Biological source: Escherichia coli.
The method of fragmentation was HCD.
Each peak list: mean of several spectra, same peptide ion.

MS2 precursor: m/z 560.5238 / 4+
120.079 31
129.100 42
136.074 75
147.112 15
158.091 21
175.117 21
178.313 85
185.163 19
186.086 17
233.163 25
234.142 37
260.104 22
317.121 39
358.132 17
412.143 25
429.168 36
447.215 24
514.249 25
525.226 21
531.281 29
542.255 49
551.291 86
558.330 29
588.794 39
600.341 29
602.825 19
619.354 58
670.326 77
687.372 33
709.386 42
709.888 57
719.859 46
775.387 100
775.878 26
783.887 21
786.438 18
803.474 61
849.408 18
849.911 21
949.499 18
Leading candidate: NAGDAIMQVYDGTKPMDVVSK
Chance of being right: 0.99
Modifications: none; Molecular formula: C95H155N25O33S2; Calculated monoisotopic mass: 2238.0661 Da; Share of listed intensity explained: 53%; Bond coverage: 12 of 20; Protein match: 3'(2'),5'-bisphosphate nucleotidase CysQ (cysQ, P22255); Residues: 11-31; Order taken from the database: N1-A2, G3-D4, G12-K14, P15-V19
Peak identities:
y1-H2O 129.100
imm Y 136.074
y1 147.112
a2 158.091
b2 186.086
y2 234.142
int(MQ) 260.104
b4 358.132
b5-NH3 412.143
b5 429.168
y12 3+ 447.215
a6 514.249
b6-NH3 525.226
y10 2+ 531.281
b6 542.255
y11 2+ 588.794
y12 2+ 670.326
y13 2+ 719.859
y7 775.387
y14 2+ 783.887
y15 2+ 849.408
y15 2+ isotope 849.911